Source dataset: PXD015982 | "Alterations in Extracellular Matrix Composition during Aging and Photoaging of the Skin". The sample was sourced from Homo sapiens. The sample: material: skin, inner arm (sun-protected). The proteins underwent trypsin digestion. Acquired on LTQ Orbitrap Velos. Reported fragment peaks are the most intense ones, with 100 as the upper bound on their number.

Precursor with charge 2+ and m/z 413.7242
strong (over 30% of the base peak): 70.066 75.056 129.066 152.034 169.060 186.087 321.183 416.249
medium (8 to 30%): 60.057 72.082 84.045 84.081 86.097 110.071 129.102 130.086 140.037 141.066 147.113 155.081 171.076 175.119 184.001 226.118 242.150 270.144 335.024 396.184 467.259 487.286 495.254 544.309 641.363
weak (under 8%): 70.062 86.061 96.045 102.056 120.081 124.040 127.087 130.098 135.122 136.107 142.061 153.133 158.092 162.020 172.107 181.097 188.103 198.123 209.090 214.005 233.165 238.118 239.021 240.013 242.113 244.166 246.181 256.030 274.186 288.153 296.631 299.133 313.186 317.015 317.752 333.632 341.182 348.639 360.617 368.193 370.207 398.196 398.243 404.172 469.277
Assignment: GQPGAP(ox)GVK - 75%; or something else - 25%
Peak annotations:
70.066: P immonium
72.082: V immonium
84.045: Q-NH3 immonium
84.081: K-NH3 immonium
127.087: PG-CO internal
129.066: GA internal
129.102: y1-H2O+
130.086: y1-NH3+
147.113: y1+
155.081: PG internal
158.092: a2+
169.060: b2-NH3+
171.076: P(ox)G internal
186.087: b2+
198.123: QP-CO internal
226.118: QP internal
242.113: GAP(ox) internal
246.181: y2+
270.144: P(ox)GV internal
299.133: GAP(ox)G internal
321.183: y7++
341.182: AP(ox)GV internal
396.184: PGAP(ox)G internal
416.249: y4+
487.286: y5+
495.254: PGAP(ox)GV internal
544.309: y6+
641.363: y7+